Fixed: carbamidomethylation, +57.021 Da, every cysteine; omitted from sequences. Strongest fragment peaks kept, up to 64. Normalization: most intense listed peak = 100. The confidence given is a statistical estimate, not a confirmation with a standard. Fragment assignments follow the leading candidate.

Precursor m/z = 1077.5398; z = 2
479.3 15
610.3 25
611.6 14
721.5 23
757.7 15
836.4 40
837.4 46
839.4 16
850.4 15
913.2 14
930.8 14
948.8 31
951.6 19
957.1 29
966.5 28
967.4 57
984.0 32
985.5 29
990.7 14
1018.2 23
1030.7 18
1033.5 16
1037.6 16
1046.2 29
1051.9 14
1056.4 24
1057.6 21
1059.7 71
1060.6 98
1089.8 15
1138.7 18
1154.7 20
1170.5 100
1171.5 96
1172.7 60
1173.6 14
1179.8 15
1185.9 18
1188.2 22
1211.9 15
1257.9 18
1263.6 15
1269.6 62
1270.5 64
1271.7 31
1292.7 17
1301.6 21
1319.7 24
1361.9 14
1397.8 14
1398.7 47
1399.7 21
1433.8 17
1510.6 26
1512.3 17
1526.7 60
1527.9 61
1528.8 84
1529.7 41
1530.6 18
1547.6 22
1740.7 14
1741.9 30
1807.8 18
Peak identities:
y6: 721.5
y7: 836.4
y9: 1056.4
y10: 1170.5
y11: 1269.6
y12: 1397.8
y13: 1526.7
y15: 1740.7
b13: 1433.8
b6-H2O: 610.3
b9-H2O: 966.5
b9-NH3: 967.4
b12-NH3: 1301.6
y13 isotope: 1527.9
Potential peptides:
1) EIGNTIEQVNGYDINYALK	0.90
Mods: none
Chemical formula: C95H148N24O33
Theoretical neutral mass: 2153.0641 Da
Matched intensity: 28%
Cleavages seen: 8 of 18
Source protein: Aldose 1-epimerase (KP509_35G044900, A0A8T2QEY3)
Position in protein: 262-280
Measured neutral mass: 2153.065 Da

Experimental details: The material is from Ceratopteris richardii. Experimental condition: run type: fraction series; material: frond extract; extract: native extract, size exclusion chromatography. Protease used: trypsin. The peptides were measured on Orbitrap Fusion. The fragment scans are low resolution (about ±0.5 m/z).